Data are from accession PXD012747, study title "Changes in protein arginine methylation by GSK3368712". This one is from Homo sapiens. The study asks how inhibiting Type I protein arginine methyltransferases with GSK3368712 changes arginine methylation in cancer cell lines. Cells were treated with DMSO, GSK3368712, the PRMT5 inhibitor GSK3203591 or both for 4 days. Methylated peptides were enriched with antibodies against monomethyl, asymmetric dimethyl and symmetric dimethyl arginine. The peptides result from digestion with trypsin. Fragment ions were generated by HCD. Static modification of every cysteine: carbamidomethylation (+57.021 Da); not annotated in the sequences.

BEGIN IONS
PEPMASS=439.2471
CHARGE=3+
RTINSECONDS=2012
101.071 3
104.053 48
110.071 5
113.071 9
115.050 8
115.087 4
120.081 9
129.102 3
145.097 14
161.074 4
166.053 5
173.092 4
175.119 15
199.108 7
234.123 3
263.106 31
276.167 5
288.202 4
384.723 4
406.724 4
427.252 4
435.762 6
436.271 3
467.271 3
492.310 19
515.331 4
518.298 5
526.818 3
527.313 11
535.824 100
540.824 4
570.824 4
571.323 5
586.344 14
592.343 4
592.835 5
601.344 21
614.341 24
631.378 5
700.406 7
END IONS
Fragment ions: 101.07 Imm-Q, 104.05 Imm-M, 115.05 b_2, 175.12 y_1, 288.20 y_2, 427.25 y_7-17(2+), 435.76 y_7(2+), 492.31 y_8(2+), 515.33 y_4, 526.82 y_9-18(2+), 527.31 y_9-17(2+), 535.82 y_9(2+), 592.34 y_10-18(2+), 592.84 y_10-17(2+), 601.34 y_10(2+), 700.41 y_6
Proposed sequence: GGMSLR(me)GQNLLR, probability 99%
Calculated monoisotopic mass: 1314.7190 Da | Precursor mass error: +0.3 ppm | Share of listed intensity explained: 59% | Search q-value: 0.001 | Protein match: Chromatin target of PRMT1 protein (CHTOP, Q9Y3Y2) | Organism: Homo sapiens | Neutral mass: 1314.719 Da | Order taken from the database: G7-Q8, N9-L10